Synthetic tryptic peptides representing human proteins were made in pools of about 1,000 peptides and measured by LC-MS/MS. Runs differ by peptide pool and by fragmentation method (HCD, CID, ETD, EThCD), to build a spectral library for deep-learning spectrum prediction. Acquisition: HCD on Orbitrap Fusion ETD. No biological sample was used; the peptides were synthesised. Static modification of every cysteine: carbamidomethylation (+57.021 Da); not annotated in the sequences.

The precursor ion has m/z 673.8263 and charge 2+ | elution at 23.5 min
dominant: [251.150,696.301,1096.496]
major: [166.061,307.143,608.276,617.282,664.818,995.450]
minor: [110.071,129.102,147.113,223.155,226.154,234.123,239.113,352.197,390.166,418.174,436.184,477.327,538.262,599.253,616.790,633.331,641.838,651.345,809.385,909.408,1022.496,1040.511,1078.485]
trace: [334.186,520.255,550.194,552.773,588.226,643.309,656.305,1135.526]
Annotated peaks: y1 147.11 | y2 307.14 | y3 436.18 | y4 599.25 | y5 696.30 | y6 809.39 | y8 995.45 | y9 1096.50 | y10++ 617.28 | b2 251.15 | b3 352.20 | b5 538.26 | b6 651.35 | b9 1040.51 | y1-H2O 129.10 | y3-H2O 418.17 | y9-H2O 1078.49 | y10-H2O++ 608.28 | b3-H2O 334.19 | b5-H2O 520.26 | b6-H2O 633.33 | b9-H2O 1022.50 | a2 223.16 | prec-H2O++ 664.82 | internal-HT 239.11 | internal-PYE 390.17 | internal-PYEC 550.19 | H immonium 110.07
Peptide candidates:
  IHTGELPYECK (99%)
Share of listed intensity explained: 84% | Bond coverage: 9 of 10 | Observed mass: 1345.638 Da